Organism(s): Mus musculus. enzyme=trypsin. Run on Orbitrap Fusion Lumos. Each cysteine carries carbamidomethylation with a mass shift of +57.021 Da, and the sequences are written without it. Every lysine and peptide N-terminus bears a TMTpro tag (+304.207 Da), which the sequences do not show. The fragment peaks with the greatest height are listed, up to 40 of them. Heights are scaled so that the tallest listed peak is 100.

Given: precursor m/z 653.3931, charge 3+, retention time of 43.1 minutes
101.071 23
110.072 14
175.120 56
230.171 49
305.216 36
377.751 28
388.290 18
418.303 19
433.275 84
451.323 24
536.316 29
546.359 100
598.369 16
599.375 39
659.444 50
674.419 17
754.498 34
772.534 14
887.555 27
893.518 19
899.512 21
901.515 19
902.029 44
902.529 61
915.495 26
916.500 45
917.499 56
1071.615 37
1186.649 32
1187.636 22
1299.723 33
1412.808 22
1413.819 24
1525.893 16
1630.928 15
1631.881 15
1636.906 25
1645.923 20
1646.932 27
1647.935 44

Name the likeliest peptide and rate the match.
QLLLDTTDKFR
ID confidence: very strong, 99%
Could also be: n/a

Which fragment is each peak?
immonium Q: 101.071
y(1)+: 175.120
cleaved tag: 305.216
y(3)++: 377.751
b(1)+: 433.275
y(6)++: 536.316
b(2)+: 546.359
b(3)+: 659.444
y(3)+: 754.498
b(4)+: 772.534
b(5)+: 887.555
y(6)+: 1071.615
y(7)+: 1186.649
b(8)-NH3+: 1187.636
y(8)+: 1299.723
y(9)+: 1412.808
y(9)+ isotope: 1413.819
y(10)+: 1525.893

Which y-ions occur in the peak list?
y1, y3, y6, y7, y8, y9 and y10.

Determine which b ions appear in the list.
b1, b2, b3, b4 and b5.